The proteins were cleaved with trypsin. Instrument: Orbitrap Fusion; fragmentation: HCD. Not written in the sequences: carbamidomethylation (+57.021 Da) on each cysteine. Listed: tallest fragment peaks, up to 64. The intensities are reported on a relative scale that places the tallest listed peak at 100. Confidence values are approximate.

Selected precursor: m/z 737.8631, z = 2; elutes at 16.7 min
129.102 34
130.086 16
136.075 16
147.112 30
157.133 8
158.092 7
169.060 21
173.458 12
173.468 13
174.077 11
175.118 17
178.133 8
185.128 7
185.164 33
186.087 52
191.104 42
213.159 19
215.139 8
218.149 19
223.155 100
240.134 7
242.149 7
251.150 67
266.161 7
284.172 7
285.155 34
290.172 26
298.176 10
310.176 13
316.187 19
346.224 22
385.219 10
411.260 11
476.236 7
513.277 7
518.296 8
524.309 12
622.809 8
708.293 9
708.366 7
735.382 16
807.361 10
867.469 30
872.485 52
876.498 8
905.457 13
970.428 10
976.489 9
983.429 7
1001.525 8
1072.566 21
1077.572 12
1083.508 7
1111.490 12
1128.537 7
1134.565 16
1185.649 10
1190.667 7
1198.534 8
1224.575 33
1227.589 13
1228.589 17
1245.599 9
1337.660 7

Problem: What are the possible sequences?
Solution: HILQDTYQEEAK (near certain)

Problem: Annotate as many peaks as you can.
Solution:
- 223.16: a2
- 251.15: b2
- 129.10: y1-H2O
- 1224.58: y10
- 147.11: y1
- 346.22: b3-H2O
- 218.15: y2
- 130.09: y1-NH3
- 136.08: imm. Y
- 1111.49: y9
- 708.37: b6
- 983.43: y8
- 1337.66: y11
- 476.24: y4
- 1128.54: b9

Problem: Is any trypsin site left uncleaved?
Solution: None present.

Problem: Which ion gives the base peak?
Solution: The signal at m/z 223.155 corresponds to a2, namely the first 2 residues (HI), charge 1+, minus CO.

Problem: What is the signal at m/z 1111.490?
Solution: m/z 1111.490 is identified as y9, representing the last 9 residues (QDTYQEEAK), charge 1+.

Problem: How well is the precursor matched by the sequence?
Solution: Error in ppm: +1.1 (calculated m/z 737.8623).